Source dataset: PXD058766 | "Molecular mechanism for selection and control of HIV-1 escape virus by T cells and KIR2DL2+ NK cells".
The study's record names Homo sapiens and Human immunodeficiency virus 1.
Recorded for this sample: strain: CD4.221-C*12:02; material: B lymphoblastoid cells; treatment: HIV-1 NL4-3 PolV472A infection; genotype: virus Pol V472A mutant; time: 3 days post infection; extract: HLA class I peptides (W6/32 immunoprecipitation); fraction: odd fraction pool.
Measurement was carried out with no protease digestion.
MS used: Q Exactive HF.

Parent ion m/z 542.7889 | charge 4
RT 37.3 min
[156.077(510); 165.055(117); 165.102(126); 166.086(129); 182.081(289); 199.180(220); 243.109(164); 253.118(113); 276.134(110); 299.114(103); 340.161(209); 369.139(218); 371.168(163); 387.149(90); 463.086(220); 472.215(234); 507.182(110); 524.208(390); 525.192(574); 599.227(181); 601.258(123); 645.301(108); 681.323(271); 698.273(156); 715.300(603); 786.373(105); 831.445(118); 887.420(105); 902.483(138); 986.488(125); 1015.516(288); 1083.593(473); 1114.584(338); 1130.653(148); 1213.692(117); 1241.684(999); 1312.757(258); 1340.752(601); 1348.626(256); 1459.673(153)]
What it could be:
#1 LIKTVETRDGQVINETSQH (90%)
Modifications: none
Formula: C91H154N28O33
Precursor mass error: +1.5 ppm
Matched intensity: 41%
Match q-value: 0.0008
Protein match: Vimentin (VIM, P08670)
Species: Homo sapiens
Order not fixed by the main ion series: L1-Q11, S17-Q18
Matched peaks: 156.077 [y1], 199.180 [a2], 371.168 [y3], 472.215 [y4], 601.258 [y5], 698.273 [y6-NH3], 715.300 [y6], 1213.692 [a11], 1241.684 [b11], 1312.757 [a12], 1340.752 [b12]